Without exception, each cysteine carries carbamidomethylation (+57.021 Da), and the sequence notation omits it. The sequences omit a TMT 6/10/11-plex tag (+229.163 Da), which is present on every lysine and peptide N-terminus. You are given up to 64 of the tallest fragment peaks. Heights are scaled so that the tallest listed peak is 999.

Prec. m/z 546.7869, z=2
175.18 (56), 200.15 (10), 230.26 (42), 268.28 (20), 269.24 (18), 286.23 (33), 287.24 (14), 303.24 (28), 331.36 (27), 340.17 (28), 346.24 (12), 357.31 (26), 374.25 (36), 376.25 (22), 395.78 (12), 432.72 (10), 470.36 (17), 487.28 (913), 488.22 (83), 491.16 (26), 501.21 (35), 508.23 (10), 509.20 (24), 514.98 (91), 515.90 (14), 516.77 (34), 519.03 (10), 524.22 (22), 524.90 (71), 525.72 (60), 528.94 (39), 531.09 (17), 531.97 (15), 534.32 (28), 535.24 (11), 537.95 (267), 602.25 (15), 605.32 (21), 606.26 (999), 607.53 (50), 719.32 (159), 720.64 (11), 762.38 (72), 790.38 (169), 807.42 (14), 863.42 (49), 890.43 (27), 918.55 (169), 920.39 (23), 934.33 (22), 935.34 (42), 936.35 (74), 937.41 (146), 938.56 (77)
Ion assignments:
  175.18 y1
  286.23 y2-NH3
  331.36 b1
  374.25 y3
  487.28 y4
  488.22 y4 iso1
  491.16 b2
  537.95 precursor-H2O²⁺
  606.26 b3
  719.32 b4
  790.38 b5
  890.43 a6
  918.55 b6
First choice: TCDIAQR
Confidence: 99%
PTMs: only the fixed ones; Calculated monoisotopic mass: 1091.5596 Da; Precursor error: -0.4 ppm; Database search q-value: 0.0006; Organism: Paratrimastix pyriformis; Measured neutral mass: 1091.559 Da

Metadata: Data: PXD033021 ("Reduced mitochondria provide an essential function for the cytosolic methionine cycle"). This one is from Paratrimastix pyriformis. Differential centrifugation fractions (9 pellets plus cytosol); SP3 trypsin digestion; TMT10plex labelling; pooled and high-pH reversed-phase fractionated into 8 fractions; nanoLC on 50 cm EASY-Spray column, Orbitrap Fusion SPS-MS3. The sample: material: cells; tmt channels: differential centrifugation subcellular fractions (LOPIT). Protease for the digest: trypsin. The measurements used Orbitrap Fusion as the mass spectrometer and CID for fragmentation. The fragment scans are low resolution (about ±0.5 m/z).